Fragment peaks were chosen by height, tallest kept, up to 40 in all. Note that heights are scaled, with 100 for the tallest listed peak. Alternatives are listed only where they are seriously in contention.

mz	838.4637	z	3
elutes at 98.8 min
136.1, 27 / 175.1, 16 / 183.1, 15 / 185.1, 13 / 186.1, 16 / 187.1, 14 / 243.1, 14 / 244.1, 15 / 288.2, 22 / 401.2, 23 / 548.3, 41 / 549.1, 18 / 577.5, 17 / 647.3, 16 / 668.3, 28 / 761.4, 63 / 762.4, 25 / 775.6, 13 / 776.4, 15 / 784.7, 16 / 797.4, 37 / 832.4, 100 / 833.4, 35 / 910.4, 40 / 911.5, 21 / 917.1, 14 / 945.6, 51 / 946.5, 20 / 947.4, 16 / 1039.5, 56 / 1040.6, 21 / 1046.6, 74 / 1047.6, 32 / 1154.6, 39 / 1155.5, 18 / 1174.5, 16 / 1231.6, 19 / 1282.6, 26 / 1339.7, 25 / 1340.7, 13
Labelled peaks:
mz,ion
175.1,y1
288.2,y2
401.2,y3
548.3,y4
647.3,y5
761.4,y6
832.4,y7
945.6,y8
1046.6,y9
1174.5,y10
1231.6,y11
668.3,b6
797.4,b7
910.4,b8
1039.5,b9
1154.6,b10
1282.6,b11
1339.7,b12
784.7,b14++
549.1,y4 13C
762.4,y6 13C
833.4,y7 13C
911.5,b8 13C
946.5,y8 13C
1040.6,b9 13C
1047.6,y9 13C
1155.5,b10 13C
1340.7,b12 13C
Candidate: GLLRVEELEDQGQTLANVFILR
Confidence: almost certain, 99%
Modified residues: none
Theoretical neutral mass: 2512.3649 Da
Intensity explained: 83%
Bonds covered: 16 of 21
Protein's organism: Mus musculus
Measured neutral mass: 2512.369 Da
Residues the ladder does not order: G1-E6

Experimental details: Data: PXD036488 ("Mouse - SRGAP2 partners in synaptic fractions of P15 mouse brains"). Organism: Mus musculus. Recorded for this sample: strain: Swiss; material: brain synaptic membrane fraction; time: postnatal day 15; extract: co-immunoprecipitation, on-bead tryptic digest. Digestion enzyme: trypsin. The instrument in this experiment was Orbitrap Fusion; ions were fragmented by HCD. Fragments were measured at unit resolution, so match them within 0.5 m/z.